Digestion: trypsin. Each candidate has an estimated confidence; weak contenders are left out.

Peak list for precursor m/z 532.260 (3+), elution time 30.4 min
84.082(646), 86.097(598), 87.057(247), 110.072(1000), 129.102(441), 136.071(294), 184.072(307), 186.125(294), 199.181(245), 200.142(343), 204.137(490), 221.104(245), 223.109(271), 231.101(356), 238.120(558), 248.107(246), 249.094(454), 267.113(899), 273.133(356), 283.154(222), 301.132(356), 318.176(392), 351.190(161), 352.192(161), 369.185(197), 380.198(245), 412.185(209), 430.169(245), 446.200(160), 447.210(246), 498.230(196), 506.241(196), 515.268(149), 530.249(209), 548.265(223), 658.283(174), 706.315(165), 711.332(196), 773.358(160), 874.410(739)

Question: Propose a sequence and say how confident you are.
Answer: NNIIEHYYTENGK
Estimated confidence: 99%

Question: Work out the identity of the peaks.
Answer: H immonium at 110.072, y7 at 874.410, K-NH3 immonium at 84.082, L/I immonium at 86.097, y2 at 204.137, y1-H2O at 129.102, y3 at 318.176, y2-H2O at 186.125, a1 at 87.057, y4 at 447.210, int(IEH) at 380.198, int(EHY) at 430.169, y5 at 548.265, y5-H2O at 530.249, y8 2+ at 506.241, y6 at 711.332, b6-H2O 2+ at 352.192

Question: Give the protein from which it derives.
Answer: Helicobacter outer membrane protein (HPATCC43504_00452, A0AAD1DB07, Helicobacter pylori), residues 242 to 254 (other genes whose proteins hold it: 11).

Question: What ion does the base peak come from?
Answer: The peak at m/z 110.072 is H immonium: the immonium ion of histidine.

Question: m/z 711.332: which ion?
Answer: The peak at m/z 711.332 is y6: the last 6 residues (YTENGK), charge 1+.

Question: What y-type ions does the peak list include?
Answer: y2, y3, y4, y5, y6, y7 and y8.